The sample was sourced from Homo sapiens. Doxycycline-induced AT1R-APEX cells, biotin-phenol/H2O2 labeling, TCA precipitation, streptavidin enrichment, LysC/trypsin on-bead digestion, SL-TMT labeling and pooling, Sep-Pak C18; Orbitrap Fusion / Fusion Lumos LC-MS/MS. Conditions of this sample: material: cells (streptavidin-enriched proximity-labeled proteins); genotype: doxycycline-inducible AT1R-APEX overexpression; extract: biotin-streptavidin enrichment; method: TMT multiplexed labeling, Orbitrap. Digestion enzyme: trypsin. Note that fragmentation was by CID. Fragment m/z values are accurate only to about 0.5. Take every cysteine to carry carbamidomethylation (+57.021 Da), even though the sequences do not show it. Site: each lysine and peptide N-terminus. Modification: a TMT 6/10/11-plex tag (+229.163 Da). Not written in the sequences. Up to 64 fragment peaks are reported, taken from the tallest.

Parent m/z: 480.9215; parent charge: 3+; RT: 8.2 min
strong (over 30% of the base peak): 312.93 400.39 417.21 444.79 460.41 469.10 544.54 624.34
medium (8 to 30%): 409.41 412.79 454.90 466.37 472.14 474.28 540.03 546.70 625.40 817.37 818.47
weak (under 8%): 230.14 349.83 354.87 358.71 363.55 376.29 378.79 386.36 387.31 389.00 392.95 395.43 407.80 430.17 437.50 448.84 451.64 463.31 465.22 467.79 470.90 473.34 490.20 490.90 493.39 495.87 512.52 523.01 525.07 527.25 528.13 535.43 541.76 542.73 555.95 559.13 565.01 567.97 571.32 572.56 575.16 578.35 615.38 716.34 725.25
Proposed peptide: GAPCTTPPSAPR
P(correct): 90%
Elemental formula: C58[13C]4H102N17[15N]O19S; Precursor error: +2.3 ppm; Share of listed intensity explained: 38%; Bonds covered: 5 of 11; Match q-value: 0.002; Source protein: Ephrin type-B receptor 4 (EPHB4, P54760); Location: 317-328; Species: Homo sapiens; Neutral mass: 1439.743 Da
Peak labels: 312.93 y6^2, 400.39 b6-18^2, 624.34 y6, 817.37 b6, 409.41 b6^2, 625.40 y6 13C, 818.47 b6 13C, 527.25 y5, 615.38 b4, 430.17 y4, 716.34 b5